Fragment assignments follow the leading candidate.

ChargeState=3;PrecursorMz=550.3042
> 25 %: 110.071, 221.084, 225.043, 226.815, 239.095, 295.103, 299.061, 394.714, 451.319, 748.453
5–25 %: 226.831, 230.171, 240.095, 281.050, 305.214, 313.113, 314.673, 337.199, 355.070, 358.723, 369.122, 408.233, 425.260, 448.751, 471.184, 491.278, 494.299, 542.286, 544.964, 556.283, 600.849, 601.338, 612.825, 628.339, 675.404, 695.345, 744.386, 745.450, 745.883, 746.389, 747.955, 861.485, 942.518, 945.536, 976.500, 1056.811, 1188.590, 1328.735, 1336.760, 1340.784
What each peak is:
110.071 → imm. H
305.214 → intact tag
337.199 → b3++
394.714 → b4++
408.233 → y3-NH3
425.260 → y3
556.283 → b6++
612.825 → b7++
675.404 → y5
861.485 → y6
1188.590 → y9
Proposed sequence: [TMTpro]-RPDDWHLHLR - firm, 99%
Backbone bonds with an ion: 6 of 9; Residues the ladder does not order: P2-D3, H8-R10

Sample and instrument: The proteins underwent trypsin digestion. Spectrometer: Orbitrap Fusion Lumos.